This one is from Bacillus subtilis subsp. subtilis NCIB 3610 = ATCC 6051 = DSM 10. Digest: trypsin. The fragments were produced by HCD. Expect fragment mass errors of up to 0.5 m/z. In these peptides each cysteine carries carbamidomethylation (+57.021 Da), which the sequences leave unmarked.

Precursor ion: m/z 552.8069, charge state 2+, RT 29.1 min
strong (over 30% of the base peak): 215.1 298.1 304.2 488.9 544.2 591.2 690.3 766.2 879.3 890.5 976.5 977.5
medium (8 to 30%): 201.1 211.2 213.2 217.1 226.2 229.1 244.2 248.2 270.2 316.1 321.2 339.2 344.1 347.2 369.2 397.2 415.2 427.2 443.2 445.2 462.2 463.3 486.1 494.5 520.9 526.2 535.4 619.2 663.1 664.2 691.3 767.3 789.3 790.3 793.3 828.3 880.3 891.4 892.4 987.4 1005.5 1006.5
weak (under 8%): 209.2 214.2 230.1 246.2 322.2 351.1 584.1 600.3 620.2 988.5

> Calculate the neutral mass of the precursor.
It is 1103.599 Da, since (m/z − 1.00728) × 2 gives that value.

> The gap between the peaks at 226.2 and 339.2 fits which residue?
The gap equals 113.0 and corresponds to leucine or isoleucine (L/I), which has a residue mass of 113.1.

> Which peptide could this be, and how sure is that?
KPLFSVEER (confidence 99%)

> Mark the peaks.
- 209.2: b2-NH3
- 226.2: b2
- 304.2: y2
- 321.2: b3-H2O
- 339.2: b3
- 415.2: y3-H2O
- 486.1: b4
- 488.9: y8(2+)
- 544.2: prec-H2O(2+)
- 619.2: y5
- 620.2: y5+i
- 766.2: y6
- 767.3: y6+i
- 879.3: y7
- 880.3: y7+i
- 976.5: y8
- 977.5: y8+i

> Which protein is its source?
Phosphopantetheine adenylyltransferase (coaD, O34797), residues 43 to 51.

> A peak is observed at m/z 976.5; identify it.
The peak at m/z 976.5 is the ion y8, which here means the last 8 residues (PLFSVEER), charge 1+.

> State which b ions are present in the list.
b2, b3 and b4.